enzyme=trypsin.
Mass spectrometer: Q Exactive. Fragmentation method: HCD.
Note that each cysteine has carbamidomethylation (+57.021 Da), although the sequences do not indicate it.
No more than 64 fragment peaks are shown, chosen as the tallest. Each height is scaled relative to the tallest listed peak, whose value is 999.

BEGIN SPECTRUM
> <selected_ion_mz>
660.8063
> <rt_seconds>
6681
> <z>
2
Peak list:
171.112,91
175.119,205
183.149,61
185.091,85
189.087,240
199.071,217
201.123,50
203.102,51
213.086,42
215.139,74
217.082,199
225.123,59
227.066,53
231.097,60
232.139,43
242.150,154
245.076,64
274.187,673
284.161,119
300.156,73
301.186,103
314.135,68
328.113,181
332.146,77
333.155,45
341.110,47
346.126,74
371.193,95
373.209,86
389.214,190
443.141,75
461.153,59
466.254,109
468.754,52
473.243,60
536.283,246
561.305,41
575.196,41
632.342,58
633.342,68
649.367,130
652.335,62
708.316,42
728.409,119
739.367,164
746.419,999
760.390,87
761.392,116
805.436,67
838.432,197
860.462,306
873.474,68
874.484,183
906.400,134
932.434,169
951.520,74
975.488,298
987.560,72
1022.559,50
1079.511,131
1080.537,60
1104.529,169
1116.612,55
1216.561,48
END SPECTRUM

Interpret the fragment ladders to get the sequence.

Precursor m/z = 660.8063, charge = 2+, neutral mass = 1319.598 Da.

y series, read from the C-terminus, starting from water plus a proton (19.018):
y1 175.119: +156.101 = R
y2 274.187: +99.068 = V
y3 389.214: +115.027 = D
y4 536.283: +147.069 = F
y5 649.367: +113.084 = L/I
y6 746.419: +97.052 = P
y7 860.462: +114.043 = N
y8 975.488: +115.026 = D
y9 1104.529: +129.041 = E
Last y ion to MH+: 216.08 = a gap consistent with D + T, or E + S

b series, N-terminal residue first, counted from a proton (1.007):
b2 217.082: +216.075 = a gap consistent with D + T, or E + S
b3 346.126: +129.044 = E
b4 461.153: +115.027 = D
b5 575.196: +114.043 = N

Reading, N- to C-terminus: {216.075}EDNPLFDVR (unresolved stretches are given as masses). L is written for L/I.

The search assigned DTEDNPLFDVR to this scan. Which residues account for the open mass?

- DT: calculated 216.075, observed 216.075
Calculated mass 1319.599 Da; observed 1319.598 Da.

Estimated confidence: 0.99
Fragment assignments:
  175.119 y1
  189.087 a2
  199.071 b2-H2O
  203.102 int TE-CO
  213.086 int TE-H2O
  217.082 b2
  227.066 int ED-H2O
  231.097 int TE
  245.076 int ED
  274.187 y2
  328.113 b3-H2O
  346.126 b3
  389.214 y3
  443.141 b4-H2O
  461.153 b4
  536.283 y4
  575.196 b5
  632.342 y5-NH3
  649.367 y5
  728.409 y6-H2O
  746.419 y6
  860.462 y7
  975.488 y8
  1104.529 y9